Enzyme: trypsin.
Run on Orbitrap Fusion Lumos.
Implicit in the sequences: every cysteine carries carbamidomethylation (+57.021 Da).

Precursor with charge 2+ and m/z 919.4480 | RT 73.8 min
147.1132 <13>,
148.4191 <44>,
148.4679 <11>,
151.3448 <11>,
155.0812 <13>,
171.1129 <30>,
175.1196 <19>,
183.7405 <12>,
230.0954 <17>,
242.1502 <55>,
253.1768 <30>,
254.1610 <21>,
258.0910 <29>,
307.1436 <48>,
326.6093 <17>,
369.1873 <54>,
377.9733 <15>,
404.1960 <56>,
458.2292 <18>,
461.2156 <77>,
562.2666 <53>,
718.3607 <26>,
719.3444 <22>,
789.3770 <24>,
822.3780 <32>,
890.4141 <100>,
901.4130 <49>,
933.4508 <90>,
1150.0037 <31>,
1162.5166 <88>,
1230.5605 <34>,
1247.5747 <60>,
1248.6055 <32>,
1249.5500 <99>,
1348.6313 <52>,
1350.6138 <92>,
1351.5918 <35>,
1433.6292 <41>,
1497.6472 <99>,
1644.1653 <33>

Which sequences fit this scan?
GIAVFTSGGDSQGMNAAVR
Confidence: high

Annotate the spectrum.
b2 (171.1129), y1 (175.1196), b3 (242.1502), y9-H2O 2+ (458.2292), y7 (718.3607), y9 (933.4508), y12 (1162.5166), y13 (1249.5500), y14 (1350.6138), y15 (1497.6472)

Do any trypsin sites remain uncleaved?
The peptide contains none.

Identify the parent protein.
6-phosphofructokinase (g.34514, A0A1B6FBX2, Cuerna arida), residues 18 to 36; it is shared, with other genes numbering 1.

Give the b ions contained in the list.
b2 and b3.

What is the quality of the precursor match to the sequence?
Theory gives m/z 919.4467; the error is then +1.4 ppm.